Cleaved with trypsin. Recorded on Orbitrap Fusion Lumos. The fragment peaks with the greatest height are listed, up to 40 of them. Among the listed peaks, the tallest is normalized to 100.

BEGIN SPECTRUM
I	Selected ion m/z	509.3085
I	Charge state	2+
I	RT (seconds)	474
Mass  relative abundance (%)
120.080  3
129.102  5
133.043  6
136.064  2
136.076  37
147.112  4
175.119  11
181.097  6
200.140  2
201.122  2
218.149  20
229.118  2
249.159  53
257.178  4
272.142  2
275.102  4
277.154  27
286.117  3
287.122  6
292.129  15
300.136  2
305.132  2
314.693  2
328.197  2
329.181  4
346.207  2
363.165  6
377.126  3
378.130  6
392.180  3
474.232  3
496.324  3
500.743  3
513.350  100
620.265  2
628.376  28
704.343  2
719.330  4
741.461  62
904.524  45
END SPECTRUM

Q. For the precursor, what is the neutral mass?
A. By the relation M = (m/z − 1.00728) × 2, M is 1016.602 Da.

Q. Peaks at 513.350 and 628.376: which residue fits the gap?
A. The match is aspartate (D): gap 115.026, residue mass 115.027.

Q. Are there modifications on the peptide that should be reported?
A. No reportable modification.

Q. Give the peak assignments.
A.
175.119 y1
513.350 y4
257.178 y4++
628.376 y5
314.693 y5++
741.461 y6
904.524 y7
277.154 b2
496.324 y4-NH3
249.159 a2
201.122 internal ID-CO
229.118 internal ID
392.180 internal YID
136.076 imm. Y

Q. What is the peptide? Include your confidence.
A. IYIDPLKR
Confidence: 98%

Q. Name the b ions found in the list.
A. b2.

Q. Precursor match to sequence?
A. Expected m/z 509.3082; deviation +0.6 ppm.